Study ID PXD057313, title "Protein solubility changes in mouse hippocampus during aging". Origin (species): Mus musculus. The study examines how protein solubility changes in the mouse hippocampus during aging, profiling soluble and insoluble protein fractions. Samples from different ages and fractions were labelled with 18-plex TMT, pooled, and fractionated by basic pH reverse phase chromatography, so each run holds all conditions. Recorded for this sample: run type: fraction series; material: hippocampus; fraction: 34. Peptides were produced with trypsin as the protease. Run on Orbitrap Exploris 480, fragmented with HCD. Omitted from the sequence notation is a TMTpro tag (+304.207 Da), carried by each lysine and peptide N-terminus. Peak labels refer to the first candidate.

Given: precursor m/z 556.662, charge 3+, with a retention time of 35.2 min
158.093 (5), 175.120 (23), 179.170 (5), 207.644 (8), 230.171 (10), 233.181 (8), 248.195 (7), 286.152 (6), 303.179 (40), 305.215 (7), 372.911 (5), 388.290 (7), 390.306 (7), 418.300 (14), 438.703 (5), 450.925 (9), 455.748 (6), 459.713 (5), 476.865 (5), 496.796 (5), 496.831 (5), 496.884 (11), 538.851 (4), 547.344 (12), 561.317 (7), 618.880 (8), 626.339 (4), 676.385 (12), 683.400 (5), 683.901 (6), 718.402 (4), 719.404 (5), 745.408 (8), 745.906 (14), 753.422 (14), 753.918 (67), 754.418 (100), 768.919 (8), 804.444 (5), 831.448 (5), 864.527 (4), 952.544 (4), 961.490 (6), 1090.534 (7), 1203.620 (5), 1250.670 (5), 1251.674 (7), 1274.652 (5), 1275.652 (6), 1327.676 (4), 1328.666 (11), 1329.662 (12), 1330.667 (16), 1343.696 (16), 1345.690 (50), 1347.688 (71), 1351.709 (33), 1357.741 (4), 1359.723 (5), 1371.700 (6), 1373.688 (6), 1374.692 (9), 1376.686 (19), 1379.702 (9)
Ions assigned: y1 +R = 175.120, y2 +Q = 303.179, y4 +KE = 864.527, y5^2 +Q = 496.796, y6^2 +E = 561.317, y7 +E = 1250.670, b1 +I = 418.300, b2 +E = 547.344, b3 +E = 676.385, b4 +Q = 804.444, b5^2 +K = 618.880, b6^2 +E = 683.400, y1-NH3 = 158.093, y2-NH3 = 286.152, a1 = 390.306, whole tag = 305.215, b6^2+i = 683.901, y7+i = 1251.674
Rank 1: IEEQKEQR
ID confidence: 99%
Theoretical neutral mass: 1666.9499 Da | Cleavages seen: 7 of 7 | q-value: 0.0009 | Taxon: Mus musculus